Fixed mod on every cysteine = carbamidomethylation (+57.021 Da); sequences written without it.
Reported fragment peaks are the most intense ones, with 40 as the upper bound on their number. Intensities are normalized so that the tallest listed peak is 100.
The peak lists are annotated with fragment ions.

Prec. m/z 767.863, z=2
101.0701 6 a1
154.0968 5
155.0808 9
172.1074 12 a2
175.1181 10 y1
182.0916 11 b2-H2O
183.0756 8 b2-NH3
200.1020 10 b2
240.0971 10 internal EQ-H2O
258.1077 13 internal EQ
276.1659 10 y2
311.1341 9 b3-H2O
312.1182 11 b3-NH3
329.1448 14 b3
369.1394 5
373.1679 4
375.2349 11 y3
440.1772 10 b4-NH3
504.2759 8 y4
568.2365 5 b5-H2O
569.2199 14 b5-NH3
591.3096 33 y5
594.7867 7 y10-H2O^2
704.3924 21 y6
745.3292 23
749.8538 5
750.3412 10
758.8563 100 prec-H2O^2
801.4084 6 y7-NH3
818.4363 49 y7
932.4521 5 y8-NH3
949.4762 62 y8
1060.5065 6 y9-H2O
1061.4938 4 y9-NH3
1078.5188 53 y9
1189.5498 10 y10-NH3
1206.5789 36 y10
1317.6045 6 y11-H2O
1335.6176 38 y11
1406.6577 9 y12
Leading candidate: QAEQEMNLSEVTR
Confidence: 0.99
Modified residues: none
Explained intensity: 91%
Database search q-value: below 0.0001
Observed mass: 1533.711 Da
Order taken from the database: none

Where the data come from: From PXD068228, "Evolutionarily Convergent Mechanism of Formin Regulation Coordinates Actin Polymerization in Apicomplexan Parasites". The origin of the sample is Toxoplasma gondii ME49. Experimental condition: strain: ME49; extract: in-gel tryptic digest. The protein sample was treated with trypsin for digestion. The instrument was Orbitrap Eclipse.